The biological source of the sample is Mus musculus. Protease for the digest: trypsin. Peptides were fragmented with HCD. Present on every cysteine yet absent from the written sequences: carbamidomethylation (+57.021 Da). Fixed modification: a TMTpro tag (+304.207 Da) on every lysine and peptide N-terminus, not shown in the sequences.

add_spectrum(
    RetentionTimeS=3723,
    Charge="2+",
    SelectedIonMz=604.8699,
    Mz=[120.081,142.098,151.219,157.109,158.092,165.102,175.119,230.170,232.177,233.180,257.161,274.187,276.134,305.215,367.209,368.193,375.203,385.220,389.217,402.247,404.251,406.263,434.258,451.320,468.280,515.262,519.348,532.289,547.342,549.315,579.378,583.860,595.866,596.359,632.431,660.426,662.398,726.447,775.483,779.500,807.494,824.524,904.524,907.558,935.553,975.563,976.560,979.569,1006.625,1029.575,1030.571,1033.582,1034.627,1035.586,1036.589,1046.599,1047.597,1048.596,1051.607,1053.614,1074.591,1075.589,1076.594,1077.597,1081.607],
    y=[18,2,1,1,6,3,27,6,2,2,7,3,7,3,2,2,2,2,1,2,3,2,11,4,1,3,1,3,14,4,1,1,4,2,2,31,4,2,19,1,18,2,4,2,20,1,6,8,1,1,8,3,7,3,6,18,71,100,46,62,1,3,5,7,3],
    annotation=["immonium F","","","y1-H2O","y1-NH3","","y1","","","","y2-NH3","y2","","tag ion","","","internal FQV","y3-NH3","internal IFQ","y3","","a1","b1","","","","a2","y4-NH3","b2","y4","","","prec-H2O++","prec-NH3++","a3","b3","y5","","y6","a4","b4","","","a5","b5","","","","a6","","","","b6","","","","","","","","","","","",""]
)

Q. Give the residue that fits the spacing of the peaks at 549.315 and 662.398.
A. The difference is 113.083, which corresponds to leucine or isoleucine (L/I), residue mass 113.084.

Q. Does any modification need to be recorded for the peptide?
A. Modifications to report: none.

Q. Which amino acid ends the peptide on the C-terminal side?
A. R (arginine).

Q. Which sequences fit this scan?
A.
1) ELIFQVR, 0.99